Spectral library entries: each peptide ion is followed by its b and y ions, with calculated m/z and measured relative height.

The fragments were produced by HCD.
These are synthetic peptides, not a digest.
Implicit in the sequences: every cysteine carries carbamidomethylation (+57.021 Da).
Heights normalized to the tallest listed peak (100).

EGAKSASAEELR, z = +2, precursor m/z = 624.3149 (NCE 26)
175.119 13 y1
187.071 8 b2
258.108 9 b3
288.203 54 y2
386.203 16 b4
417.246 12 y3
473.235 15 b5
495.764 55 y9(2+)
531.283 21 y10(2+)
544.273 11 b6
546.288 8 y4
559.794 76 y11(2+)
617.325 15 y5
631.305 4 b7
702.342 2 b8
704.357 37 y6
775.394 41 y7
831.384 4 b9
862.427 100 y8
960.427 13 b10
990.521 8 y9
1061.559 1 y10
1073.511 2 b11

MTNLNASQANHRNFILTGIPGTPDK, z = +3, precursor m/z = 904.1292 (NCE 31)
147.113 25 y1
233.095 19 b2
262.140 7 y2
347.138 27 b3
359.193 78 y3
460.222 7 b4
614.314 100 y6
645.302 8 b6
784.420 8 y8
800.376 13 b14(2+)
856.918 15 b15(2+)
885.468 10 y9
890.479 10 y16(2+)
913.460 8 b16(2+)
925.997 9 y17(2+)
992.495 21 b18(2+)
998.552 17 y10
1033.542 31 y19(2+)
1049.036 10 b19(2+)
1069.061 11 y20(2+)
1126.074 26 b21(2+)
1126.083 26 y21(2+)
1239.646 8 y23(2+)

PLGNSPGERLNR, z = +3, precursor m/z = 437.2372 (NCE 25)
175.119 1 y1
211.144 6 b2
268.166 1 b3
279.677 1 y4(2+)
289.162 1 y2
382.208 1 b4
402.246 1 y3
421.236 2 y7(2+)
454.733 1 b9(2+)
464.752 3 y8(2+)
469.241 1 b5
511.275 1 b10(2+)
521.773 3 y9(2+)
550.284 100 y10(2+)
558.347 1 y4
568.296 1 b11(2+)
606.826 56 y11(2+)